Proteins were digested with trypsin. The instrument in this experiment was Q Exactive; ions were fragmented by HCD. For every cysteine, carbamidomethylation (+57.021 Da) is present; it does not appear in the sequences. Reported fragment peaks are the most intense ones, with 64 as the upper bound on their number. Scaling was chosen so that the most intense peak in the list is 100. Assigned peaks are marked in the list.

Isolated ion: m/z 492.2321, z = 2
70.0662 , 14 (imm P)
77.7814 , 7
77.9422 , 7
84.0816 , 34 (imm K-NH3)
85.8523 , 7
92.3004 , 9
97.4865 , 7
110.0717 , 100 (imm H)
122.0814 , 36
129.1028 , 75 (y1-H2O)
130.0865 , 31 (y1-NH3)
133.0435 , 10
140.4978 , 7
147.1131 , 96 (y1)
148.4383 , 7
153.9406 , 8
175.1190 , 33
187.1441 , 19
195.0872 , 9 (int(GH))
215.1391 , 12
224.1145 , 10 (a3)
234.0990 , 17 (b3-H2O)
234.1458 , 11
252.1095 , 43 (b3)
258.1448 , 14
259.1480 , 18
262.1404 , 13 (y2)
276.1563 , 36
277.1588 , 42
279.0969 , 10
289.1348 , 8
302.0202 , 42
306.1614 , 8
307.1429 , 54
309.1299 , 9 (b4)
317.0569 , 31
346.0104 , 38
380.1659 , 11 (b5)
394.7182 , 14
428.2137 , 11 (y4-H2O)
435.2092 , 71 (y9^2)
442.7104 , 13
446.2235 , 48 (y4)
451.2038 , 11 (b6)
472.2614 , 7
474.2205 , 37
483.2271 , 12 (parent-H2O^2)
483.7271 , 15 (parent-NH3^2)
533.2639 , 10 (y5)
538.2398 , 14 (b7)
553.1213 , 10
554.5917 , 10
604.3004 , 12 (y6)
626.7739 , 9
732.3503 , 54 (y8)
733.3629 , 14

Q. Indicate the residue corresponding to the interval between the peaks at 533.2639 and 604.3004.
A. For a gap of 71.0365, the match is alanine (A), with residue mass 71.0371.

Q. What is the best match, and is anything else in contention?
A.
1) GGHGAASPSDK, 99%

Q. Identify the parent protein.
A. Cytoskeleton-associated protein 4 (Ckap4, Q8BMK4), residues 11 to 21.

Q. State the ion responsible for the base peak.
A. The peak at m/z 110.0717 comes from imm H, that is, the immonium ion of histidine.